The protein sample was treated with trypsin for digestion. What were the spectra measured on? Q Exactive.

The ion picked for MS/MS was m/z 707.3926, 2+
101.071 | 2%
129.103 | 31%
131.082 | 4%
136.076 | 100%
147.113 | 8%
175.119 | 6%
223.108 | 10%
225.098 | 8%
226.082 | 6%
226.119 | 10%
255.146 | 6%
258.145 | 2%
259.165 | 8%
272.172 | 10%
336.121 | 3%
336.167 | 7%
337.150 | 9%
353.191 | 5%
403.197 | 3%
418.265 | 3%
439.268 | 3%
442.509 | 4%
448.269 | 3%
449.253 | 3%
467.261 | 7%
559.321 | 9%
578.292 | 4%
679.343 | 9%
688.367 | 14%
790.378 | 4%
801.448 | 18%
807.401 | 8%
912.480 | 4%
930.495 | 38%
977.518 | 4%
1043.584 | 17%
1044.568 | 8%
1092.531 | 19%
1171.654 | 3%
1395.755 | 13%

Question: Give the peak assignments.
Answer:
ion	m/z
a1+	101.071
y1+	175.119
b2-H2O+	225.098
b2-NH3+	226.082
y2-NH3+	255.146
y2+	272.172
y6-NH3++	336.167
b3-H2O+	353.191
b4-NH3+	467.261
y5+	559.321
y6+	688.367
y7+	801.448
y8-H2O+	912.480
y8+	930.495
y9+	1043.584
y10+	1171.654

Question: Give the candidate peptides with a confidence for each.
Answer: QNKIEIETSVPR - 99%

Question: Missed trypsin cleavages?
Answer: 1: after K3.

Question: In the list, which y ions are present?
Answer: y1, y2, y5, y6, y7, y8, y9 and y10.